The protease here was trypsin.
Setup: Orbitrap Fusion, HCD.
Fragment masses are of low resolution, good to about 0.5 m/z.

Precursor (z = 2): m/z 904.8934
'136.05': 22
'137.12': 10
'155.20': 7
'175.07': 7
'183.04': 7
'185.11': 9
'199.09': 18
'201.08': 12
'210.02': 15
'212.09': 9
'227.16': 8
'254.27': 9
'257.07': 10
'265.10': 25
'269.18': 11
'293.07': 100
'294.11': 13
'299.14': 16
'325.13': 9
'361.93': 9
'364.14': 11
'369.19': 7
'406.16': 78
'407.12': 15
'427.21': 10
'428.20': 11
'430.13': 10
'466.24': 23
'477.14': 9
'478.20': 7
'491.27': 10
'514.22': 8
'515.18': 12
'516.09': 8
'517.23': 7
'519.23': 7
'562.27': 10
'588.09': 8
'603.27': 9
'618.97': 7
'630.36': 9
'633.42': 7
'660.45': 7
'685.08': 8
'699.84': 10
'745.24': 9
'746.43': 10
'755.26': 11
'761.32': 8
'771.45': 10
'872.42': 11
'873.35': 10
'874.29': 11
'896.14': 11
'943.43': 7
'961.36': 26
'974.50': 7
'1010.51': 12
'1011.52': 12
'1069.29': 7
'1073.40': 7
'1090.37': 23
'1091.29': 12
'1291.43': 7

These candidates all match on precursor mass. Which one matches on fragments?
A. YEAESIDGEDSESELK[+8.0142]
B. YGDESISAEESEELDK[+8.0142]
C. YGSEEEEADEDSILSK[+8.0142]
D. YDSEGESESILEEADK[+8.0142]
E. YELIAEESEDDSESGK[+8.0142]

E, namely YELIAEESEDDSESGK[+8.0142].

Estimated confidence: near certain, 99%
Annotated peaks: 155.20 -> y1, 212.09 -> y2, 299.14 -> y3, 428.20 -> y4, 515.18 -> y5, 630.36 -> y6, 745.24 -> y7, 874.29 -> y8, 961.36 -> y9, 1090.37 -> y10, 293.07 -> b2, 406.16 -> b3, 519.23 -> b4, 943.43 -> y9-H2O, 1073.40 -> y10-NH3, 265.10 -> a2, 491.27 -> a4, 562.27 -> a5, 896.14 -> precursor-H2O++, 407.12 -> b3 13C, 1091.29 -> y10 13C